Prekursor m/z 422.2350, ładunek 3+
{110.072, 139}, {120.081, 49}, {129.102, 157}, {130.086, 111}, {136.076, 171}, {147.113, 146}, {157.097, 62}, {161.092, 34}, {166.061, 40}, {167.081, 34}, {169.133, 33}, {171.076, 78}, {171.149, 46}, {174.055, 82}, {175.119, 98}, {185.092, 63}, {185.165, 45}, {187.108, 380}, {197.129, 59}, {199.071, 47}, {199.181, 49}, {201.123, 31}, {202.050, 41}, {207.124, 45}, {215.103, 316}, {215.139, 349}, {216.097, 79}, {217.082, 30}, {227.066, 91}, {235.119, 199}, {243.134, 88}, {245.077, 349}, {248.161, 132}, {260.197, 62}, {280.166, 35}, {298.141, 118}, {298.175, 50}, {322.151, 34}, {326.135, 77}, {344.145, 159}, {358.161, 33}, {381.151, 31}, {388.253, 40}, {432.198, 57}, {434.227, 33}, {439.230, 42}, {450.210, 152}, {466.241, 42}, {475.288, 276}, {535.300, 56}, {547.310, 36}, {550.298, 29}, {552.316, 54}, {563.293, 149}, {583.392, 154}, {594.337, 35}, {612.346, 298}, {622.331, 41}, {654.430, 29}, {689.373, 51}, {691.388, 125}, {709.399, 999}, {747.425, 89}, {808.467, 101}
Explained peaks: {"y1 +K": 147.11, "y2 +I": 260.20, "y3 +Q": 388.25, "y4 +S": 475.29, "y5 +H": 612.35, "y6 +P": 709.40, "y7 +V": 808.47, "b2 +LE": 243.13, "b3 +D": 358.16, "y1-18": 129.10, "y1-17": 130.09, "y5-18": 594.34, "y6-18": 691.39, "a2": 215.14, "int(PHS)": 322.15, "int(EDV-18)": 326.14, "int(EDV)": 344.15, "int(PHSQ)": 450.21, "int(HSQI)": 466.24, "int(PHSQI)": 563.29, "H immonium": 110.07}
Top hit: LEDVVPHSQIK (99%)
Mods: none | Elemental formula: C56H93N15O18 | Theoretical neutral mass: 1263.6823 Da | Mass error: +0.7 ppm | Share of listed intensity explained: 50% | Observed mass: 1263.683 Da

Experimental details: Species in the dataset: Spodoptera frugiperda and Trichoplusia ni. Sample details: strain: Sf21; material: cells; extract: tryptic peptides, high pH reversed-phase prefractionated; method: MaxQuant Andromeda peak list, HCD FTMS. The digesting enzyme was trypsin. Processing: isotope clusters collapsed and converted to charge 1; other peaks left as measured.